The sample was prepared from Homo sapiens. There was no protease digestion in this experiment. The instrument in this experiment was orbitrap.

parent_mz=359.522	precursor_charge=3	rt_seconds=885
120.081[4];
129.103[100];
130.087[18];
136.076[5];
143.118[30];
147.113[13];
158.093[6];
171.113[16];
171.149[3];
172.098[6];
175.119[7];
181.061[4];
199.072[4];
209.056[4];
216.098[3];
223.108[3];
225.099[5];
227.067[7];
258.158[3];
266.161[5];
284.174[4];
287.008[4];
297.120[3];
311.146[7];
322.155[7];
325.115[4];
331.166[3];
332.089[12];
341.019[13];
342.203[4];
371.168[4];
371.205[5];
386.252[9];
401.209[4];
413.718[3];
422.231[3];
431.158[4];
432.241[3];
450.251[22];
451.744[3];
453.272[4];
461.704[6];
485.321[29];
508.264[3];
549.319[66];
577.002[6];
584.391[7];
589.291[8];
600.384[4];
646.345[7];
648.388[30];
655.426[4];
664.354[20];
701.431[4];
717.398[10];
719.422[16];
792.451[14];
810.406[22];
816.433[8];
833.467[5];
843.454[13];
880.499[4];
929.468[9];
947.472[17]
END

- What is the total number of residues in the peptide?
  Residue count: 9.

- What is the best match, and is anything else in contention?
  1. NENAVVKRM(+15.99) 99%

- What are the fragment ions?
  m/z 216.098: a2
m/z 227.067: b2-NH3
m/z 258.158: y2-CH4SO
m/z 322.155: y2
m/z 386.252: y3-CH4SO
m/z 432.241: y3-H2O
m/z 450.251: y3
m/z 485.321: y4-CH4SO
m/z 549.319: y4
m/z 584.391: y5-CH4SO
m/z 648.388: y5
m/z 655.426: y6-CH4SO
m/z 719.422: y6
m/z 833.467: y7